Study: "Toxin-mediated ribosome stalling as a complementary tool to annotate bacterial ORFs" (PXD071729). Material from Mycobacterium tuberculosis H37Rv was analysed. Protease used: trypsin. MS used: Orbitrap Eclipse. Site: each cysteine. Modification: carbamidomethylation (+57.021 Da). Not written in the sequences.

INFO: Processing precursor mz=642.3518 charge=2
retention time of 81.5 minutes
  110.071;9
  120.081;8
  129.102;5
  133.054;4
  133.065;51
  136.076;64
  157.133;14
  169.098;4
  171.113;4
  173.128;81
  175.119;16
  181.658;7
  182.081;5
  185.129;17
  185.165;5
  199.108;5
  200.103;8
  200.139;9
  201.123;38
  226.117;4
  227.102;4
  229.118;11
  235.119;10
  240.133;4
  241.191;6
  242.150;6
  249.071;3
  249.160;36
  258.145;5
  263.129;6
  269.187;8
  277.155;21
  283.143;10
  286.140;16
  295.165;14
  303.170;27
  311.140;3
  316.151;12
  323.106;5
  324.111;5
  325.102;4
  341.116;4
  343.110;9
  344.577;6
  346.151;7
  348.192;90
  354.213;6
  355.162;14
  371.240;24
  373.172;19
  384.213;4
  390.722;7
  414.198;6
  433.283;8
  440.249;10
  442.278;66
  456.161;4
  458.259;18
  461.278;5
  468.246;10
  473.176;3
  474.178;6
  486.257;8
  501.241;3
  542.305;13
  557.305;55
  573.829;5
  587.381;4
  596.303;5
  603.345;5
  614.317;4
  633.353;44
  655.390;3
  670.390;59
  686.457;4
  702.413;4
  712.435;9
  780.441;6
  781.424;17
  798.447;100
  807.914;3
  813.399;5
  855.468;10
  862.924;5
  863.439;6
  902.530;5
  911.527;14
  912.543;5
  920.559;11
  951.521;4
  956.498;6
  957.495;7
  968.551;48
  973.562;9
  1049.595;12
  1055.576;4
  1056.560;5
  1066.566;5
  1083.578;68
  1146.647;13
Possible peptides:
  SLDGLQIDAPVR: high
Mods: none
Calculated mass: 1282.6881 Da
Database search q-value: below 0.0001
Protein match: Uncharacterized protein Rv2237 (Rv2237, P9WLH1)
Protein's organism: Mycobacterium tuberculosis
Precursor neutral mass: 1282.689 Da
Fragment ions: 169.098 -> int AP, 171.113 -> int GL, 173.128 -> a2, 175.119 -> y1, 201.123 -> b2, 229.118 -> int LD, 242.150 -> int LQ, 286.140 -> int LDG, 316.151 -> b3, 354.213 -> y3-17, 355.162 -> b4-18, 371.240 -> y3, 373.172 -> b4, 390.722 -> y7-18^2+, 414.198 -> int DGLQ, 442.278 -> y4, 458.259 -> a5, 468.246 -> b5-18, 486.257 -> b5, 557.305 -> y5, 596.303 -> b6-18, 614.317 -> b6, 633.353 -> prec-18^2+, 670.390 -> y6, 780.441 -> y7-18, 781.424 -> y7-17, 798.447 -> y7, 911.527 -> y8, 951.521 -> y9-17, 968.551 -> y9, 1083.578 -> y10